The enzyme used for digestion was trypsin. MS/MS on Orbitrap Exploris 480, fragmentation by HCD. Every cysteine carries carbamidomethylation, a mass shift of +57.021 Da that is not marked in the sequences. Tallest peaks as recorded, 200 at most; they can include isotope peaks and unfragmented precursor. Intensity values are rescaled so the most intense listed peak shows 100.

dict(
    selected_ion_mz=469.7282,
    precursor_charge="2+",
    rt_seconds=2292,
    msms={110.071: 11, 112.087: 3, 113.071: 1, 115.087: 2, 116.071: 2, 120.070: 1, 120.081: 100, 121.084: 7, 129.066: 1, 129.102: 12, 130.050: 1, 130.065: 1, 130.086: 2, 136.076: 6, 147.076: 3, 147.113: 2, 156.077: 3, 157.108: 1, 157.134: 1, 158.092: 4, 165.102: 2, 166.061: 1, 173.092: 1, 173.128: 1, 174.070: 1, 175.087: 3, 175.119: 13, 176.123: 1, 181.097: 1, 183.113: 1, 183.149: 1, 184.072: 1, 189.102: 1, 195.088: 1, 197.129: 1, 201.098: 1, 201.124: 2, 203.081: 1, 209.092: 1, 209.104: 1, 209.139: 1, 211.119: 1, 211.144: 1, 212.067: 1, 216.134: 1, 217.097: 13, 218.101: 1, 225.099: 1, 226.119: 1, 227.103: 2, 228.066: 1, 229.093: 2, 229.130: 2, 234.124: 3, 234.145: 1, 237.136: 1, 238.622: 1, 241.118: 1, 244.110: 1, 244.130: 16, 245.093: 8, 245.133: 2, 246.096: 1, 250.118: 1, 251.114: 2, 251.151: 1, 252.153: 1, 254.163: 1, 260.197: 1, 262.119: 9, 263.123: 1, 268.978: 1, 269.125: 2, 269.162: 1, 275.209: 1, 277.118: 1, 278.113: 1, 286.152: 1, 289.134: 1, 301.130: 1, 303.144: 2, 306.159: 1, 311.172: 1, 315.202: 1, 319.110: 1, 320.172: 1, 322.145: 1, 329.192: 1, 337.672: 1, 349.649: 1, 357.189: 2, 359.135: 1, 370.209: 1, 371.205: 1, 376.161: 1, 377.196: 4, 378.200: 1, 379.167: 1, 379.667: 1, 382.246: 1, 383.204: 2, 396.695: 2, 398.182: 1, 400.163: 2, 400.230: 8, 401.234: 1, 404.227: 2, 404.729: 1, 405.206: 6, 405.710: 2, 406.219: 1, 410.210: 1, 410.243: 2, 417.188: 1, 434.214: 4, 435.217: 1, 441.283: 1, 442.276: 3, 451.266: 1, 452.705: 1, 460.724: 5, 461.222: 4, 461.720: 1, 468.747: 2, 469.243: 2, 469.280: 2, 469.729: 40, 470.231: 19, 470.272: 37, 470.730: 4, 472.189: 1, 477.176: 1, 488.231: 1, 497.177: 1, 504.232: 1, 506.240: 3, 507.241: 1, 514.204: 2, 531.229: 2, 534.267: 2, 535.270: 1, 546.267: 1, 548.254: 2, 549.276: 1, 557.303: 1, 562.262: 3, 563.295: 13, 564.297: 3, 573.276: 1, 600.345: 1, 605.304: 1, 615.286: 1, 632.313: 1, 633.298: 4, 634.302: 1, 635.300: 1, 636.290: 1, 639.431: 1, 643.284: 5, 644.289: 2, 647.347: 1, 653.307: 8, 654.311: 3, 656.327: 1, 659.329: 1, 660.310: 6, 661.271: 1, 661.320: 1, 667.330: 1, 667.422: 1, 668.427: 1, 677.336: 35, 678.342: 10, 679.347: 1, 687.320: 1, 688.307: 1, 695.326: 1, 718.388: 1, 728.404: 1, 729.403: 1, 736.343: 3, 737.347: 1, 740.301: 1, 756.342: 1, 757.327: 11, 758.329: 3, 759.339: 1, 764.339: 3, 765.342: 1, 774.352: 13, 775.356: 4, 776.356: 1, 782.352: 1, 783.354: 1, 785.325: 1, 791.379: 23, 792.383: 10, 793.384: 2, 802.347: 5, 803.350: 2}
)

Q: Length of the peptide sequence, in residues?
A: Its length is 7 residues.

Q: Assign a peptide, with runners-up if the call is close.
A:
#1 ERFEAMR (0.99)

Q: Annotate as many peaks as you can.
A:
imm. R-NH3 112.087
imm. F 120.081
imm. F iso1 121.084
y1-H2O 157.108
y1-NH3 158.092
y1 175.119
y1 iso1 176.123
b2-NH3 269.125
b2 286.152
y2-NH3 289.134
y2 306.159
y3 377.196
y3 iso1 378.200
y6-NH3(2+) 396.695
y6(2+) 405.206
y6(2+) iso1 405.710
parent-H2O(2+) 460.724
parent-H2O(2+) iso1 461.222
parent-H2O(2+) iso2 461.720
parent(2+) 469.729
parent(2+) iso1 470.231
parent(2+) iso2 470.730
y4-H2O 488.231
y4 506.240
y4 iso1 507.241
a4 534.267
a4 iso1 535.270
b4 562.262
a5 605.304
b5-H2O 615.286
b5 633.298
b5 iso1 634.302
b5 iso2 635.300
y5 653.307
y5 iso1 654.311
a6 736.343
a6 iso1 737.347
b6 764.339
b6 iso1 765.342

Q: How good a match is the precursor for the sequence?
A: The mass error is -2.3 ppm, as the calculated m/z is 469.7293.